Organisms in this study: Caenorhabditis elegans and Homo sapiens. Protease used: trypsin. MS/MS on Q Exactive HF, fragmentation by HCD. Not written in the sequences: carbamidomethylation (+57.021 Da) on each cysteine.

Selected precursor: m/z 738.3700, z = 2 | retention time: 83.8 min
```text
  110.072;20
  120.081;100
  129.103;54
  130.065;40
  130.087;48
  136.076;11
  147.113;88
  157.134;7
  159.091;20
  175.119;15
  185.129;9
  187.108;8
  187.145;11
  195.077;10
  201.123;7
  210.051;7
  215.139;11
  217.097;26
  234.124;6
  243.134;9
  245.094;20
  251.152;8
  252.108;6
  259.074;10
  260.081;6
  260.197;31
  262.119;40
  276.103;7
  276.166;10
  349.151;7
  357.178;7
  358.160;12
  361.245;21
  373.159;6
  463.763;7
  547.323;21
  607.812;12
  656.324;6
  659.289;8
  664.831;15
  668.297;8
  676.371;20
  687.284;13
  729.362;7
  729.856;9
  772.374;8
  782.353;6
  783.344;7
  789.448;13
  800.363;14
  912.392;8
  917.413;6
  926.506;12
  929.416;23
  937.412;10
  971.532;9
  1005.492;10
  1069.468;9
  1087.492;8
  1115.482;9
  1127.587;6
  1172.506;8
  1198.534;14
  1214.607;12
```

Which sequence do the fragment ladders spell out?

The 2+ precursor ion, m/z 738.3700, has neutral mass 1474.725 Da.

The y ions, taken from the C-terminus, build up from water plus a proton (19.018):
y1 147.113: +128.095 = K
y2 260.197: +113.084 = L/I
y3 361.245: +101.048 = T
y4 547.323: +186.078 = W
y5 676.371: +129.048 = E
y6 789.448: +113.077 = L/I
y7 926.506: +137.058 = H
y9 1127.587: +201.081 = possibly N + S
y10 1214.607: +87.020 = S
Delta mass, final y ion to intact peptide (MH+): 261.13 = possibly F + N

b series, N-terminal residue first, counted from a proton (1.007):
b2 262.119: +261.112 = possibly F + N
b3 349.151: +87.032 = S
b(n) 687.284: +338.133 = an open gap
b(n) 800.363: +113.079 = L/I
b(n) 929.416: +129.053 = E
b(n) 1115.482: +186.066 = W
From the end of the b ladder to the whole peptide (MH+, less water): 342.24 = an open gap

These steps get as far as (261.112 Da)S(201.081 Da)HLEWTLK, leaving the gaps open. L is written for L/I.

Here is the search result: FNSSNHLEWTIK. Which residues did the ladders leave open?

261.112 Da is FN, whose residues add up to 261.111.
201.081 Da is SN, whose residues add up to 201.075.
Its calculated mass is 1474.720 Da, and the precursor gives 1474.725.

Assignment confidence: 99%
Ions assigned: 120.081 imm. F, 147.113 y1, 129.103 y1-H2O, 130.087 y1-NH3, 262.119 b2, 260.197 y2, 929.416 b8, 547.323 y4, 361.245 y3, 245.094 b2-NH3, 159.091 imm. W, 676.371 y5, 110.072 imm. H, 664.831 y11^2, 800.363 b7, 1198.534 b10-H2O, 687.284 b6, 789.448 y6, 926.506 y7, 1214.607 y10, 607.812 y10^2, 215.139 TI internal, 187.145 TI-CO internal, 243.134 LE internal, 729.856 prec-NH3^2, 1115.482 b9, 772.374 a7, 912.392 b8-NH3, 1087.492 a9, 251.152 HL internal, 659.289 a6, 349.151 b3, 729.362 prec-H2O^2, 783.344 b7-NH3, 463.763 y7^2, 234.124 a2, 252.108 NH internal, 1127.587 y9, 782.353 b7-H2O, 656.324 y11-NH3^2